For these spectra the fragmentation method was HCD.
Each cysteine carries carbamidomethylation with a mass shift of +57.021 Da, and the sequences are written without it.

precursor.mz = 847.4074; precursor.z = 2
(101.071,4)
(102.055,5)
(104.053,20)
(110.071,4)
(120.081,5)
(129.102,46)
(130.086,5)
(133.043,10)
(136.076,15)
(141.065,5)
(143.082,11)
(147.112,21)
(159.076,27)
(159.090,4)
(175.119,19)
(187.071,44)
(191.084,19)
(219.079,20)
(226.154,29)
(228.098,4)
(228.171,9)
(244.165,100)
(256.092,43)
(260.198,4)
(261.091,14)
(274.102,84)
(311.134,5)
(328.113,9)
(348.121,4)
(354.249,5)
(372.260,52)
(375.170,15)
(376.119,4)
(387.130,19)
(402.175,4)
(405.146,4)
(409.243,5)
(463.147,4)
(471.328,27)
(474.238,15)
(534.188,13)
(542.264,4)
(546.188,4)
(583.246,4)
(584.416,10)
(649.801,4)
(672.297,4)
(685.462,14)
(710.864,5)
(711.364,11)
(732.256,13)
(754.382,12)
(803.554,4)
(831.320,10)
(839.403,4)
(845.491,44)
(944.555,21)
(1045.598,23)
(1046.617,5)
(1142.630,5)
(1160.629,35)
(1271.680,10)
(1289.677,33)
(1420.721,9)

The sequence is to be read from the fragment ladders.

The precursor at m/z 847.4074 with charge 2+ has a neutral mass of 1692.800 Da.

y series, read from the C-terminus, beginning at water plus a proton (19.018):
y1 147.112: +128.094 = K
y2 244.165: +97.053 = P
y3 372.260: +128.095 = K
y4 471.328: +99.068 = V
y5 584.416: +113.088 = L/I
y6 685.462: +101.046 = T
y7 845.491: +160.029 = C(+57.02)
y8 944.555: +99.064 = V
y9 1045.598: +101.043 = T
y10 1160.629: +115.031 = D
y11 1289.677: +129.048 = E
y12 1420.721: +131.044 = M
MH+ - last y ion: 273.09 = an unread stretch

b series, read from the N-terminus, starting from a proton (1.007):
b? 187.071: +186.064 = a gap consistent with W, or A + D, or E + G
b? 274.102: +87.031 = S
b? 405.146: +131.044 = M
b? 534.188: +129.042 = E

Reading, N- to C-terminus: <186.064>SMEDTVCTLVKPK (unresolved stretches are given as masses). Any L could be I.

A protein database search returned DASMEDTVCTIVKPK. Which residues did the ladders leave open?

186.064: DA, 186.064 by calculation
The whole peptide comes to 1692.806 Da, against 1692.800 measured.

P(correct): 0.99
Peak assignments: 147.112 y(1)+, 244.165 y(2)+, 372.260 y(3)+, 471.328 y(4)+, 584.416 y(5)+, 685.462 y(6)+, 845.491 y(7)+, 944.555 y(8)+, 1045.598 y(9)+, 1160.629 y(10)+, 1289.677 y(11)+, 1420.721 y(12)+, 710.864 y(12)++, 754.382 y(13)++, 187.071 b(2)+, 274.102 b(3)+, 405.146 b(4)+, 534.188 b(5)+, 129.102 y(1)-H2O+, 130.086 y(1)-NH3+, 226.154 y(2)-H2O+, 354.249 y(3)-H2O+, 1142.630 y(10)-H2O+, 1271.680 y(11)-H2O+, 256.092 b(3)-H2O+, 387.130 b(4)-H2O+, 732.256 b(7)-H2O+, 831.320 b(8)-H2O+, 159.076 a(2)+, 191.084 internal SM-CO, 219.079 internal SM, 228.171 internal VK, 261.091 internal ME, 348.121 internal SME, 375.170 internal CTI, 376.119 internal MED, 463.147 internal SMED, 474.238 internal VCTI, 102.055 imm. E, 104.053 imm. M, 133.043 imm. C(cam)